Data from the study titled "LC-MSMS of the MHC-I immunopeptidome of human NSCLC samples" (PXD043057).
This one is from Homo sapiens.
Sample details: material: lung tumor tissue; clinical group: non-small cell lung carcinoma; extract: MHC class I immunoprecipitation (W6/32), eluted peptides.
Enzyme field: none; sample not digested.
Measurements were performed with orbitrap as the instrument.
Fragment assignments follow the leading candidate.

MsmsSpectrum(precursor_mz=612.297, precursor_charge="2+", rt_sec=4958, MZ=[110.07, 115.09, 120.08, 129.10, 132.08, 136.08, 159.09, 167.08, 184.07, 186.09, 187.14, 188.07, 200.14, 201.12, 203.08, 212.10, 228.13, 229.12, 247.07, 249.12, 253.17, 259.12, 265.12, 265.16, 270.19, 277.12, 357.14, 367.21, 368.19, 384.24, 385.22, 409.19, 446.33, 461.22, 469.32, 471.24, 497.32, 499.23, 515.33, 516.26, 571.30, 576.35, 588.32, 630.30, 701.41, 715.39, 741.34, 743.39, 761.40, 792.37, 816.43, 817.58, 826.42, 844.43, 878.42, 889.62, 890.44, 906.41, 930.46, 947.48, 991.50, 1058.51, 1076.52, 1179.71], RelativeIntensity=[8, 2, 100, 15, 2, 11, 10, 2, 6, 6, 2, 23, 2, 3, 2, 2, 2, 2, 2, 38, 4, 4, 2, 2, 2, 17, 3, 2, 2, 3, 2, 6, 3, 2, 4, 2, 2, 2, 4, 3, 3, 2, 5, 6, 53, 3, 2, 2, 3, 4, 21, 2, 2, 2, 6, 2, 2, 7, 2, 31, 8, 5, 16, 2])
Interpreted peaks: 588.32 [y4], 701.41 [y5 +L], 816.43 [y6 +D], 947.48 [y7 +M], 1076.52 [y8 +E], 277.12 [b2 +FE], 792.37 [b6], 906.41 [b7 +N], 571.30 [y4-NH3], 930.46 [y7-NH3], 1058.51 [y8-H2O], 249.12 [a2], 878.42 [a7], 200.14 [int. NL-CO], 201.12 [int. DL-CO], 228.13 [int. NL], 229.12 [int. DL], 247.07 [int. MD], 270.19 [int. LR], 384.24 [int. LRN], 385.22 [int. DLR], 497.32 [int. LRNL], 516.26 [int. MDLR], 120.08 [imm. F], 159.09 [imm. W]
Proposed peptide: FEMDLRNLW
ID confidence: 99%
Alternative assignments: none
PTMs: none | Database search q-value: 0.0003 | Protein's organism: Homo sapiens | Neutral mass: 1222.579 Da